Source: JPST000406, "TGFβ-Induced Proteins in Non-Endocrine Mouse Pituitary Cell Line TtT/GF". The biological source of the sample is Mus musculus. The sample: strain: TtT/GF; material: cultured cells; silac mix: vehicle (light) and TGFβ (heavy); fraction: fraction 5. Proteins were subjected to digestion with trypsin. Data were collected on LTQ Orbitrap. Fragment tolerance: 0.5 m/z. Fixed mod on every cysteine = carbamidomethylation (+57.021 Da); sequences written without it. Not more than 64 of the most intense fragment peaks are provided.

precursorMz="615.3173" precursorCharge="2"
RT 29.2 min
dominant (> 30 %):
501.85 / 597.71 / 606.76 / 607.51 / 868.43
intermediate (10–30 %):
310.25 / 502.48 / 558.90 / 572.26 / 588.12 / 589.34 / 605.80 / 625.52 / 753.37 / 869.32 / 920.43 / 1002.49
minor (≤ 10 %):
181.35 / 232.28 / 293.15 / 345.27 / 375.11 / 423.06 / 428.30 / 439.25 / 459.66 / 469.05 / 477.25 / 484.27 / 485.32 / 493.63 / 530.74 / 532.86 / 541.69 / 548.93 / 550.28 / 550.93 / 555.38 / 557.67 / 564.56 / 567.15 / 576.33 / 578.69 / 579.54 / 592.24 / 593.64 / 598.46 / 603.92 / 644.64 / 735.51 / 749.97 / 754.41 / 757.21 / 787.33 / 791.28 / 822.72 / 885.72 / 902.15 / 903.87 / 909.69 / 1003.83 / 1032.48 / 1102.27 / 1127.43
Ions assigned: y2 +ER(+6.02) = 310.25, y3 +E = 439.25, y4 +W = 625.52, y5 +Q = 753.37, y6 +D = 868.43, y7 +K(+6.02) = 1002.49, y7²⁺ = 501.85, y8²⁺ +N = 558.90, b4 = 477.25, b7 +QWE = 920.43, y2-NH3 = 293.15, b3-NH3 = 345.27, b8-NH3 = 1032.48, parent-H2O²⁺ = 606.76, y5+i = 754.41, y6+i = 869.32
Candidate sequences:
#1 LNK(+6.02)DQWEER(+6.02), very high
Theoretical neutral mass: 1228.6239 Da | Share of listed intensity explained: 51% | Bond coverage: 7 of 8 | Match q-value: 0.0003 | Protein match: Moesin (Msn, P26041) | Location: 163-171 | Species: Mus musculus | Residues the ladder does not order: E8-R9